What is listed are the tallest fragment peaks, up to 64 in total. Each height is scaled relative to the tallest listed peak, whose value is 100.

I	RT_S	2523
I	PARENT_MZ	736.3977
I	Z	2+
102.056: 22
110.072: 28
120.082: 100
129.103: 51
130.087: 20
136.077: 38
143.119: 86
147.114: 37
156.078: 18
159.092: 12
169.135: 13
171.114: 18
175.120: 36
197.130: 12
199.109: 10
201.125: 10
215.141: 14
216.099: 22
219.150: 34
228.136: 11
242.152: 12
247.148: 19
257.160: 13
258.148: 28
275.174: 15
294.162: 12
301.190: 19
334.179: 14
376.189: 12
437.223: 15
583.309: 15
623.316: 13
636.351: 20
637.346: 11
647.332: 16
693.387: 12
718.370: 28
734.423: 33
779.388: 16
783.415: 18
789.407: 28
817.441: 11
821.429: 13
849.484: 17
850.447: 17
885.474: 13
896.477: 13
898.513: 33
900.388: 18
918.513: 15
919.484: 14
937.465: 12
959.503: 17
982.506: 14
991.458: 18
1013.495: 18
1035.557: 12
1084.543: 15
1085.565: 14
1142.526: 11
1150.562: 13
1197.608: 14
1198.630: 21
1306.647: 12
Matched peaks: {"147.11": "y1 +K", "275.17": "y2 +Q", "693.39": "y6", "849.48": "y8 +GV", "1035.56": "y9 +W", "1198.63": "y10 +Y", "437.22": "b3 +MK(+14.02)Y", "779.39": "b6 +WGV", "937.47": "b8 +AS", "1084.54": "b9 +F", "1197.61": "b10 +L", "129.10": "y1-H2O", "130.09": "y1-NH3", "257.16": "y2-H2O", "258.15": "y2-NH3", "228.14": "int. GVA", "120.08": "imm. F", "136.08": "imm. Y", "159.09": "imm. W"}
Sequence: MK(+14.02)YWGVASFLQK (0.85)
Chemical formula: C71H106N16O16S; Theoretical neutral mass: 1470.7693 Da; Mass error: +7.8 ppm; Intensity explained: 35%; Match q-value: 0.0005; Source protein: Retinol-binding protein 4 (RBP4, P02753); Taxon: Homo sapiens; Measured neutral mass: 1470.781 Da; Stretches of unproven order: M1-K2, G5-V6, A7-S8

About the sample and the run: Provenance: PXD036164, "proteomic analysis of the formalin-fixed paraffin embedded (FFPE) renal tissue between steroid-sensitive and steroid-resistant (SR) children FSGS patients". The sample originates from Homo sapiens. Sample conditions: material: kidney biopsy, formalin-fixed paraffin-embedded; clinical group: focal segmental glomerulosclerosis (children). Digestion was done with trypsin. The fragmentation method was HCD, and the measurements were made on Q Exactive HF.